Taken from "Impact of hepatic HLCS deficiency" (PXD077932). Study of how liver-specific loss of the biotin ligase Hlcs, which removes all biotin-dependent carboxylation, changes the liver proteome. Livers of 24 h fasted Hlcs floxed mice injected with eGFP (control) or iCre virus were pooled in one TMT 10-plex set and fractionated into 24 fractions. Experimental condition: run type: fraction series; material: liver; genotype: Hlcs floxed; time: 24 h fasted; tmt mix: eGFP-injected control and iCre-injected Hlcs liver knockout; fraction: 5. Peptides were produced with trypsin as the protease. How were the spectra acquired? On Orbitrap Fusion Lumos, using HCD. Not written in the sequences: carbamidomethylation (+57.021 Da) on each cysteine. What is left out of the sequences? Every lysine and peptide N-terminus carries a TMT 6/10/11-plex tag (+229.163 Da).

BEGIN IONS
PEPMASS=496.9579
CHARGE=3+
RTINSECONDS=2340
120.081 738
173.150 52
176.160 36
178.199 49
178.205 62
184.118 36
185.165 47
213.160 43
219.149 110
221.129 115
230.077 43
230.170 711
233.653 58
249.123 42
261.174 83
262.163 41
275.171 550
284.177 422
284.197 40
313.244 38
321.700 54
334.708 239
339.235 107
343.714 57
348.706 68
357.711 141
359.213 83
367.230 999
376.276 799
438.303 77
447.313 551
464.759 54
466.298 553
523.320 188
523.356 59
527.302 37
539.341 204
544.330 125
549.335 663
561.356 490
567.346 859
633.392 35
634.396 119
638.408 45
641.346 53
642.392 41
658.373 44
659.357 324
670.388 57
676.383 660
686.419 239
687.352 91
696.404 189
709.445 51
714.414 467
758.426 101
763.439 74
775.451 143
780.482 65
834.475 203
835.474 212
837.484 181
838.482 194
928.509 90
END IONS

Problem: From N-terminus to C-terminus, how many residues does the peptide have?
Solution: Length: 9 residues.

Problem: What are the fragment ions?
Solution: 376.276 -> y1; 447.313 -> y2; 561.356 -> y3; 676.383 -> y4; 775.451 -> y5; 367.230 -> b1; 184.118 -> b1²⁺; 466.298 -> b2; 233.653 -> b2²⁺; 567.346 -> b3; 284.177 -> b3²⁺; 714.414 -> b4; 357.711 -> b4²⁺; 928.509 -> b6; 464.759 -> b6²⁺; 544.330 -> y3-NH3; 658.373 -> y4-H2O; 659.357 -> y4-NH3; 758.426 -> y5-NH3; 549.335 -> b3-H2O; 275.171 -> b3-H2O²⁺; 696.404 -> b4-H2O; 348.706 -> b4-H2O²⁺; 339.235 -> a1; 438.303 -> a2; 686.419 -> a4; 221.129 -> int TF-CO; 230.077 -> int DN; 249.123 -> int TF; 120.081 -> Imm-F; 230.170 -> intact tag

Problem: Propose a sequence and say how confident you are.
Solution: HVTFVDNAK (99%)